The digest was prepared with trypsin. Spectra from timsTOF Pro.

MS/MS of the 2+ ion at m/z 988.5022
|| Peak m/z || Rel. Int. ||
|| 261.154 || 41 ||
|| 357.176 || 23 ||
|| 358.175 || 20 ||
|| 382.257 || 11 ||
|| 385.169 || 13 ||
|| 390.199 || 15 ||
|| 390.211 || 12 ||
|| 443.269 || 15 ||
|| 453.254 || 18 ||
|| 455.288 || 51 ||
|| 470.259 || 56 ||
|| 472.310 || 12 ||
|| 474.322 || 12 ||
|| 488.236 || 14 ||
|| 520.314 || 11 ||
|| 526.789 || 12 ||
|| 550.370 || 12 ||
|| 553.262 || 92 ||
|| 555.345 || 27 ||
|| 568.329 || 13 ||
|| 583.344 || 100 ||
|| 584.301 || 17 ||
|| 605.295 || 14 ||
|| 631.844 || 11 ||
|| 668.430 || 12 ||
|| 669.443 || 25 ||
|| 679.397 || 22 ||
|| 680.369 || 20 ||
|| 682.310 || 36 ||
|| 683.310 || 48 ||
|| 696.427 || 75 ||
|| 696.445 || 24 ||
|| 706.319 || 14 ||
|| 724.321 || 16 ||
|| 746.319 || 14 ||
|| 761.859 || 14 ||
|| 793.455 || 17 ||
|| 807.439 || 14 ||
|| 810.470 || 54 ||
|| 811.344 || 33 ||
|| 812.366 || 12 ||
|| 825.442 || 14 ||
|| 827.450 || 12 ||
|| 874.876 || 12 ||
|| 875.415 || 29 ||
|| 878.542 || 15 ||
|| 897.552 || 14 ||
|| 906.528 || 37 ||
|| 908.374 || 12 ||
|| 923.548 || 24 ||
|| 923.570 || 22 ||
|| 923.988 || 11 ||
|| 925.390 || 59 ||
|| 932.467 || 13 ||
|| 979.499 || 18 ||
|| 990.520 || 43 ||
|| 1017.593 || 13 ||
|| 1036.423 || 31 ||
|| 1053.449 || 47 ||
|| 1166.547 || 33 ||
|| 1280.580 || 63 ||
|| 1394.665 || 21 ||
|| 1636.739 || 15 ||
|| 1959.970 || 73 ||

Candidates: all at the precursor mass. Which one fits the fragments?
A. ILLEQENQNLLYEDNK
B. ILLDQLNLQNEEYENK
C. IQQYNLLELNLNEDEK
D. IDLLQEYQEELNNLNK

Option: B; peptide: ILLDQLNLQNEEYENK. The matched b and y ions number 3 for A, 16 for B, 0 for C and 3 for D.

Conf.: 0.99
What each peak is:
mz,ion
261.15,y2
390.20,y3
553.26,y4
682.31,y5
811.34,y6
925.39,y7
1053.45,y8
1166.55,y9
1280.58,y10
1636.74,y13
875.42,y14^2+
455.29,b4
583.34,b5
696.43,b6
810.47,b7
923.55,b8
908.37,y7-17
1036.42,y8-17
679.40,b6-17
793.46,b7-17
906.53,b8-17
668.43,a6
979.50,precursor-18^2+
357.18,internal LDQ
470.26,internal LLDQ